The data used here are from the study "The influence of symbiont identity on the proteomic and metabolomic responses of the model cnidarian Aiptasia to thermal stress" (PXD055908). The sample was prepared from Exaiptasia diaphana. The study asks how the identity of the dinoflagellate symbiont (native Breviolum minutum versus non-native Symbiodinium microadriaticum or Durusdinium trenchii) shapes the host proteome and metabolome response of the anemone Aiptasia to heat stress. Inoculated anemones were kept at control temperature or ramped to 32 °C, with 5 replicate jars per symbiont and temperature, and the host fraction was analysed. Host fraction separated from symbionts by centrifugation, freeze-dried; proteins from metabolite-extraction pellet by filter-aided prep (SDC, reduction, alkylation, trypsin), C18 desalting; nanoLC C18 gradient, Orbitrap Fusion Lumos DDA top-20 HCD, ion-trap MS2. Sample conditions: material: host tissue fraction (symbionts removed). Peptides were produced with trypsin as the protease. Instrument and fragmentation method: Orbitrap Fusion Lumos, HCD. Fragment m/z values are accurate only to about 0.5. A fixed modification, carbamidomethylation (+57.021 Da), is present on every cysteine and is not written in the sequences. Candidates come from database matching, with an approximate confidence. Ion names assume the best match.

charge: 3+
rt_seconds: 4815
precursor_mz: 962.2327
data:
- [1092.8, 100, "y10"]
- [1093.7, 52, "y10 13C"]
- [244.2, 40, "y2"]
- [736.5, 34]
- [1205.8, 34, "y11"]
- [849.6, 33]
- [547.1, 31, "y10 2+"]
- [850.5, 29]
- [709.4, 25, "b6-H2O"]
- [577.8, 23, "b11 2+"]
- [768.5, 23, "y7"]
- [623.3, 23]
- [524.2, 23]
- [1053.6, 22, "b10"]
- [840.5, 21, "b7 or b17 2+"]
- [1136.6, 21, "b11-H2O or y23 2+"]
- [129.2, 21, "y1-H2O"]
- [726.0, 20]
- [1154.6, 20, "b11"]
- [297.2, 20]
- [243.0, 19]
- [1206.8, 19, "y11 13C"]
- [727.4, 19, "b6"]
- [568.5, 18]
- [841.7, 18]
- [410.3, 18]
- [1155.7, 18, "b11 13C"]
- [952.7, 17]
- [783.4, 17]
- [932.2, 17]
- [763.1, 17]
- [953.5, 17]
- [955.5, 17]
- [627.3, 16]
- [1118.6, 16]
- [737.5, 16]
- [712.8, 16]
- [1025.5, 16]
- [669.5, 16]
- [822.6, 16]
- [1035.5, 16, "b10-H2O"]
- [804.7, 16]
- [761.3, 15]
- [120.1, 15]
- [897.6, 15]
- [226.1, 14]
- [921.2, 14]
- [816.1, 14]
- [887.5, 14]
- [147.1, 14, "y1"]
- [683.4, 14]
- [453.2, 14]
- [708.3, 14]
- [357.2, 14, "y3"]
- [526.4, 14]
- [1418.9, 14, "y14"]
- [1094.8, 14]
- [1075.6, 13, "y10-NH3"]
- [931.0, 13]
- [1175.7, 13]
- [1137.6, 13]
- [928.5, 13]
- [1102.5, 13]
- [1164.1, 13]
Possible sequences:
  EELNKLLGGVTIAQGGVLPNIQAVLLPK: 99%
Modified residues: none
Formula: C131H226N34O38
Mass error: -1.2 ppm
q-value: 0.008